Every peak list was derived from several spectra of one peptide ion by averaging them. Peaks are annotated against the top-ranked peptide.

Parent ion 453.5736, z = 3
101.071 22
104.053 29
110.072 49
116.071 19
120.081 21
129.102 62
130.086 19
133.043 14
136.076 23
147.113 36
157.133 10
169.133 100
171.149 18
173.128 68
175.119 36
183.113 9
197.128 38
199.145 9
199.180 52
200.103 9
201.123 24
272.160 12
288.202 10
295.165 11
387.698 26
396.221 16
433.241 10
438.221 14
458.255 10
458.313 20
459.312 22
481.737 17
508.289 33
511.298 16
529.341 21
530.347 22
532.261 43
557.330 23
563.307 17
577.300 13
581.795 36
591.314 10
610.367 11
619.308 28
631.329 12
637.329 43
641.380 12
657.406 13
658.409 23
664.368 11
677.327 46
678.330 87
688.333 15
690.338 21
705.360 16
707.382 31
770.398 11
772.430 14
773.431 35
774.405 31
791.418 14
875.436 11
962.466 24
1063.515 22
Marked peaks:
110.072,Imm-H
136.076,Imm-Y
169.133,a2
175.119,y1
197.128,b2
387.698,y6^2
438.221,y7^2
481.737,y8^2
508.289,y4
532.261,y9^2
581.795,y10^2
631.329,y11^2
637.329,y5
875.436,y7
962.466,y8
1063.515,y9
Candidate: PVVTSTHEYLGR
Estimated probability: 99%
Formula: C60H95N17O19; Bond coverage: 9 of 11; Protein: Trimethylamine-N-oxide reductase 1 (torA, P33225); Taxon: Escherichia coli; Order not shown by the fragments: Y9-G11

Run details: Source species: Escherichia coli. Fragmentation was done with HCD.